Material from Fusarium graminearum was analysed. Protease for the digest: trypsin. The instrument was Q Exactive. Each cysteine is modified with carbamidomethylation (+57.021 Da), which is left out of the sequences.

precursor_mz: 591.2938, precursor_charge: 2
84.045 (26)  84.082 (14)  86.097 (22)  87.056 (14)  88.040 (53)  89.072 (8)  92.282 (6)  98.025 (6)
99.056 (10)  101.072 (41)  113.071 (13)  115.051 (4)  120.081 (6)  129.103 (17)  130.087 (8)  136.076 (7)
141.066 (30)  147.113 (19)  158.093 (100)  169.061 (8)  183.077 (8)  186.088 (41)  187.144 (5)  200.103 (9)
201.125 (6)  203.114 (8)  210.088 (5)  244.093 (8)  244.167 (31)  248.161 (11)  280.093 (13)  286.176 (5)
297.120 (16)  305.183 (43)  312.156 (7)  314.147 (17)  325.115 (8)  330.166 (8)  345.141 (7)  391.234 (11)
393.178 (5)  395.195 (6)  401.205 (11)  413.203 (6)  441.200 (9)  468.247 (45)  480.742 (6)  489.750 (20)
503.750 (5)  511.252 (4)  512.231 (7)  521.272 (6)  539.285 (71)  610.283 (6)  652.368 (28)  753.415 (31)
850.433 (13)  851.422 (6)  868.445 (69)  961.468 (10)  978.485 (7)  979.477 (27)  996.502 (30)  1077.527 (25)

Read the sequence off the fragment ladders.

Given a precursor m/z of 591.2938 and a charge of 2+, the neutral mass equals 1180.573 Da.

Take water plus a proton (19.018) as the start and read the y series from the C-terminus:
y1 147.113: +128.095 = K
y2 248.161: +101.048 = T
y3 305.183: +57.022 = G
y4 468.247: +163.064 = Y
y5 539.285: +71.038 = A
y6 652.368: +113.083 = L/I
y7 753.415: +101.047 = T
y8 868.445: +115.030 = D
y9 996.502: +128.057 = Q
Spacing between the final y ion and MH+: 185.08 = perhaps A + N, or G + Q (order unknown)

b series, read from the N-terminus, beginning at a proton (1.007):
b2 186.088: +185.081 = perhaps A + N, or G + Q (order unknown)
b3 314.147: +128.059 = Q

What the steps support is [185.081 Da]QDTLAYGTK; they leave the rest open. L = Leu or Ile.

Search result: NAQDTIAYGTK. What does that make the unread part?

185.081: NA, 185.080 by calculation
Peptide mass: 1180.572 Da (calculated).

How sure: 99%
Peak identities: 147.113: y1, 248.161: y2, 305.183: y3, 468.247: y4, 539.285: y5, 652.368: y6, 753.415: y7, 868.445: y8, 996.502: y9, 186.088: b2, 314.147: b3, 129.103: y1-H2O, 130.087: y1-NH3, 521.272: y5-H2O, 850.433: y8-H2O, 851.422: y8-NH3, 978.485: y9-H2O, 979.477: y9-NH3, 489.750: y9-H2O++, 169.061: b2-NH3, 297.120: b3-NH3, 87.056: a1, 158.093: a2, 200.103: internal AQ, 244.093: internal QD, 286.176: internal TIA, 312.156: internal DTI-H2O, 330.166: internal DTI, 345.141: internal QDT, 393.178: internal AYGT, 401.205: internal DTIA, 84.045: imm. Q-NH3, 84.082: imm. K-NH3, 86.097: imm. L/I, 88.040: imm. D, 101.072: imm. Q, 136.076: imm. Y